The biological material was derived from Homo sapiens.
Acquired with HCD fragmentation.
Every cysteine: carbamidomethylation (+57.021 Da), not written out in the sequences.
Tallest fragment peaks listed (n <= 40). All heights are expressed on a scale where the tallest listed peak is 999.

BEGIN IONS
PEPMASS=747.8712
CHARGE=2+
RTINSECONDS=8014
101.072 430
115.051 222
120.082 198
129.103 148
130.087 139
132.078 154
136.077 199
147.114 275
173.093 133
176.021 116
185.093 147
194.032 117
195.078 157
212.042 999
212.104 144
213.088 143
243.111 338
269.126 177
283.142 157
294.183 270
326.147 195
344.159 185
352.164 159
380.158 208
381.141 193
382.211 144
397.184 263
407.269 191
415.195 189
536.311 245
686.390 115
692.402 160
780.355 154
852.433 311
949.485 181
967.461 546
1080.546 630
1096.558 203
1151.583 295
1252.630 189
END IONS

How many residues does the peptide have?
14 residues.

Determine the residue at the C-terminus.
Lysine, i.e. K.

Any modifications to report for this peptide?
Yes, modified as follows: deamidation on N7.

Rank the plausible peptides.
GGQTALN[Deamidated]CGVELFK - 99%

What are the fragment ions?
101.072 [imm(Q)], 115.051 [b2], 120.082 [imm(F)], 129.103 [y1-H2O], 130.087 [y1-NH3], 147.114 [y1], 173.093 [int TA], 243.111 [b3], 294.183 [y2], 326.147 [b4-H2O], 344.159 [b4], 397.184 [b5-H2O], 407.269 [y3], 415.195 [b5], 536.311 [y4], 692.402 [y6], 852.433 [y7], 967.461 [y8], 1080.546 [y9], 1151.583 [y10], 1252.630 [y11]